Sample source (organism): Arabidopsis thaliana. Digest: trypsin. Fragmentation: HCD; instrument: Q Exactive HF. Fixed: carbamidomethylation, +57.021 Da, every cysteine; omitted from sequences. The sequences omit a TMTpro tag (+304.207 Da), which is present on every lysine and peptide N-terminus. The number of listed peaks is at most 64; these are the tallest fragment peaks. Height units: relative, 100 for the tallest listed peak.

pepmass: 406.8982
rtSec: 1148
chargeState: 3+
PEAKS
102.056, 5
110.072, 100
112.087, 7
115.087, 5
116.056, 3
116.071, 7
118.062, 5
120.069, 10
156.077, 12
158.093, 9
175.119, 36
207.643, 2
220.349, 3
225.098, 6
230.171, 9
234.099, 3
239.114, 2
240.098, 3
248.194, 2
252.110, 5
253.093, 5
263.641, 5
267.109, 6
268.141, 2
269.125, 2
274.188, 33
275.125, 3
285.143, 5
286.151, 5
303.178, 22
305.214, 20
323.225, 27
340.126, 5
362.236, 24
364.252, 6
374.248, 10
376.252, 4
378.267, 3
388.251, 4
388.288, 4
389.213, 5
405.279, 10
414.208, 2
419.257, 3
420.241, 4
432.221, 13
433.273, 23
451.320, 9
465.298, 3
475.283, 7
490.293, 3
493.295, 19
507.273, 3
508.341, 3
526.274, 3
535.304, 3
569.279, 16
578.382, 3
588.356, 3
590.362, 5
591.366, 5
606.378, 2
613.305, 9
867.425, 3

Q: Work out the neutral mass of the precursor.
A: M = (m/z − 1.00728) × 3 = 1217.673 Da.

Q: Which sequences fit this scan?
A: TSISHDVR 99%

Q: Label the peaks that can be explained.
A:
110.072	Imm-H
175.119	y1
274.188	y2
305.214	intact tag
493.295	b2
158.093	y1-17
613.305	y5
112.087	Imm-R-17
475.283	b2-18
225.098	int SH
389.213	y3
253.093	int HD
263.641	y4^2
340.126	int SHD
378.267	a1
526.274	y4
578.382	a3
465.298	a2
606.378	b3

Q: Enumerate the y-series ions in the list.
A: y1, y2, y3, y4 and y5.